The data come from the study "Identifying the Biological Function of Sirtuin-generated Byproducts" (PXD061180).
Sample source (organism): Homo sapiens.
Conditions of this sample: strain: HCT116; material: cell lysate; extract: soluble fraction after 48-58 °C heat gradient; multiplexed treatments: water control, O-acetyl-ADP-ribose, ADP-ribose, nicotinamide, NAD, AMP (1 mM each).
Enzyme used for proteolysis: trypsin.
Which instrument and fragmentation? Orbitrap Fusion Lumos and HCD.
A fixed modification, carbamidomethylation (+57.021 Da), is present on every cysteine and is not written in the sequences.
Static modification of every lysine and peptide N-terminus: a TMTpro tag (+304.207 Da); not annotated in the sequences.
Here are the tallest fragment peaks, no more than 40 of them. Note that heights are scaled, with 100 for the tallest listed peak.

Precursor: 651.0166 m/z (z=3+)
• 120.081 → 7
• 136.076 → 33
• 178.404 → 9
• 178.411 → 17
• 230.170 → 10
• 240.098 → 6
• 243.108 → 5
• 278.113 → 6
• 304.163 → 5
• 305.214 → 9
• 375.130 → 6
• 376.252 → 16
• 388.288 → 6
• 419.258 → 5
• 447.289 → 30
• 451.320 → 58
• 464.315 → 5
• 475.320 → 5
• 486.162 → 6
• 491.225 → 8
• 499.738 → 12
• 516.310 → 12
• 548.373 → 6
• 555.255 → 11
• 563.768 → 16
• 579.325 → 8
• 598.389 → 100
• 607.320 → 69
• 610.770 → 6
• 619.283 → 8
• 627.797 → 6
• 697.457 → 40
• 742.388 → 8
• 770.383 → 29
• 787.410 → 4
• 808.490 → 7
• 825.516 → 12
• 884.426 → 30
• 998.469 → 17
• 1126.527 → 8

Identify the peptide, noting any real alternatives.
AACYNNQQVFK
Reliability: 0.99

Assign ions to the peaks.
451.32: y1 | 598.39: y2 | 697.46: y3 | 825.52: y4 | 376.25: b1 | 447.29: b2 | 607.32: b3 | 770.38: b4 | 884.43: b5 | 998.47: b6 | 1126.53: b7 | 808.49: y4-NH3 | 579.33: a3 | 742.39: a4 | 243.11: internal-NQ | 278.11: internal-YN | 120.08: imm F | 136.08: imm Y | 305.21: whole tag

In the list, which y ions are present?
y1, y2, y3 and y4.

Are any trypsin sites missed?
No site was missed.

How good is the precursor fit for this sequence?
The deviation from the calculated m/z of 651.0166 is +0.1 ppm.